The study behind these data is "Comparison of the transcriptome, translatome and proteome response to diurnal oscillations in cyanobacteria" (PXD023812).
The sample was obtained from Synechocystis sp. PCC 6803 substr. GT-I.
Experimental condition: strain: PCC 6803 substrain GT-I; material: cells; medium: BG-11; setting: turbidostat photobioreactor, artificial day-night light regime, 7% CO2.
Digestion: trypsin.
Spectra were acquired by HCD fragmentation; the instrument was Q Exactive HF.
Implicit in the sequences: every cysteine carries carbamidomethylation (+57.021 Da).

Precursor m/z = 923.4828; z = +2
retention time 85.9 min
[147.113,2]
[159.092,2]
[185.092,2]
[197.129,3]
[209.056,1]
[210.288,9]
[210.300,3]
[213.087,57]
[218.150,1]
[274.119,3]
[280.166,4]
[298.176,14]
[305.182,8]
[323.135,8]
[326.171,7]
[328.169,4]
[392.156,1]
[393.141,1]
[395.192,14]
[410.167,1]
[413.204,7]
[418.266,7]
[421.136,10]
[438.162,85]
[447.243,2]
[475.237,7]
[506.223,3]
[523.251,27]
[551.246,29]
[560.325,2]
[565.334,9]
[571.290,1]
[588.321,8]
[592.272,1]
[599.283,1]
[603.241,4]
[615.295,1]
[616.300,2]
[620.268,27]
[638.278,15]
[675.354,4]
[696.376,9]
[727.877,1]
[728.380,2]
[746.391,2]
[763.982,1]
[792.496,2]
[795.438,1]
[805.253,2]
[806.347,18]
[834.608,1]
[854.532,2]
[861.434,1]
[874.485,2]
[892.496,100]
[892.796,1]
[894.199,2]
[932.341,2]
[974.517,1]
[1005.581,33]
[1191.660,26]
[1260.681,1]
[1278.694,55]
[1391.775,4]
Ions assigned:
| m/z | ion |
|---|---|
| 147.11 | y1+ +K |
| 218.15 | y2+ +A |
| 305.18 | y3+ +S |
| 418.27 | y4+ +L |
| 565.33 | y5+ +F |
| 696.38 | y6+ +M |
| 795.44 | y7+ +V |
| 892.50 | y8+ +P |
| 1005.58 | y9+ +I |
| 1191.66 | y10+ +W |
| 1278.69 | y11+ +S |
| 1391.78 | y12+ +I |
| 874.49 | y8-H2O+ |
| 1260.68 | y11-H2O+ |
| 323.14 | b3-NH3+ |
| 438.16 | b4-NH3+ |
| 551.25 | b5-NH3+ |
| 638.28 | b6-NH3+ |
| 185.09 | PD-CO internal |
| 197.13 | PV internal |
| 213.09 | PD internal |
| 274.12 | SW internal |
| 326.17 | PDI internal |
| 328.17 | PVM internal |
| 413.20 | PDIS internal |
| 475.24 | PVMF internal |
| 588.32 | PVMFL internal |
| 599.28 | PDISW internal |
| 675.35 | PVMFLS internal |
| 159.09 | immonium W |
Peptide candidates:
#1 QNPDISWIPVMFLSAK - 0.99
PTMs: none; Precursor mass error: +0.8 ppm; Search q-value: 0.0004; From protein: NarL subfamily (slr1909, P73104); Protein positions: 75-90; Taxon: Synechocystis sp.; Precursor neutral mass: 1844.951 Da; Residues the ladder does not order: Q1-D4